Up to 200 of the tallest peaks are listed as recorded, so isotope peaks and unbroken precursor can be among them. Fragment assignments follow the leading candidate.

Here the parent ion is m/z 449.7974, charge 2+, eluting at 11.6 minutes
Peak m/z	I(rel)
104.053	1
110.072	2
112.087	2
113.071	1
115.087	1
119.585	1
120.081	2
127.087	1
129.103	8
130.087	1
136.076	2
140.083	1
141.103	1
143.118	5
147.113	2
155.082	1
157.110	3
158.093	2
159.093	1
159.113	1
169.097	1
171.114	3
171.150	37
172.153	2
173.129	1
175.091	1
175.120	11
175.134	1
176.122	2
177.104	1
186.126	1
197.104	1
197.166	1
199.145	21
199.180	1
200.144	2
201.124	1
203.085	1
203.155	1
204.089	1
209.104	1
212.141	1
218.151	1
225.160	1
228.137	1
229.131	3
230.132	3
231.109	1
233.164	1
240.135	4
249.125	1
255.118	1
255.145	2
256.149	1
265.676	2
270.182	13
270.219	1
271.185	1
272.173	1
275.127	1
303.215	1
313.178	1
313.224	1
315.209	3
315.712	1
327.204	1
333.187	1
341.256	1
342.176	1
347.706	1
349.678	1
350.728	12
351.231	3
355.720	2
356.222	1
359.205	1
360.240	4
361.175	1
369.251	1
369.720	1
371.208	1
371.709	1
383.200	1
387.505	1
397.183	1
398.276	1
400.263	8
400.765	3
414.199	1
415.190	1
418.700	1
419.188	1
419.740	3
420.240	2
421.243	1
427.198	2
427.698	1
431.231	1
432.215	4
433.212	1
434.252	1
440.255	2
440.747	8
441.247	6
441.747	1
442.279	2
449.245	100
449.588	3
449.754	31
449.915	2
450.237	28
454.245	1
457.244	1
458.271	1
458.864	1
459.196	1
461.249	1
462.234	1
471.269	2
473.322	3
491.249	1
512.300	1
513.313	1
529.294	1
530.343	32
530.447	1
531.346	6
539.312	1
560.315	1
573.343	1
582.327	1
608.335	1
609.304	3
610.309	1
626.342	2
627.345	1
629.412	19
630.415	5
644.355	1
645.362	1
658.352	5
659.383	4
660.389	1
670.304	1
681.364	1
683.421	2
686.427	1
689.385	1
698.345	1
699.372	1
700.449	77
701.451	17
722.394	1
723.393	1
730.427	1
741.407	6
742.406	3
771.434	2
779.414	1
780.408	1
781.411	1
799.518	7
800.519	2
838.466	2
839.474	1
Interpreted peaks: imm(R-NH3) (112.09) | internal VA-CO (143.12) | y1-H2O (157.11) | y1-NH3 (158.09) | internal VA (171.11) | a2 (171.15) | a2 isotope (172.15) | y1 (175.12) | y1 isotope (176.12) | internal GK (186.13) | b2 (199.15) | internal AVG (228.14) | y5++ (265.68) | b3 (270.18) | b3 isotope (271.19) | y2 (303.22) | y6++ (315.21) | y6++ isotope (315.71) | internal VAVG (327.20) | a4 (341.26) | y7++ (350.73) | y7++ isotope (351.23) | y3 (360.24) | b4 (369.25) | y8++ (400.26) | y8++ isotope (400.77) | y4 (473.32) | y5-NH3 (513.31) | y5 (530.34) | y5 isotope (531.35) | y6 (629.41) | y6 isotope (630.42) | y7-NH3 (683.42) | y7 (700.45) | y7 isotope (701.45) | y8 (799.52) | y8 isotope (800.52)
Assignment: VVAVGLGKR, very strong, 99%
Mods: none | Molecular formula: C40H75N13O10 | Mass error: +4.7 ppm | Cleavages seen: 8 of 8 | From protein: Probable cytosol aminopeptidase (pepA, Q72F03) | Neutral mass: 897.580 Da | Order not fixed by the main ion series: none

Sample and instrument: Species listed for the study: Nitratidesulfovibrio vulgaris str. Hildenborough and Methanococcus maripaludis S2. Sample details: material: whole cells; medium: CCMA medium, anaerobic, 37 °C; time: stationary phase. Proteolysis: trypsin. Instrument and fragmentation method: Orbitrap Exploris 480, HCD.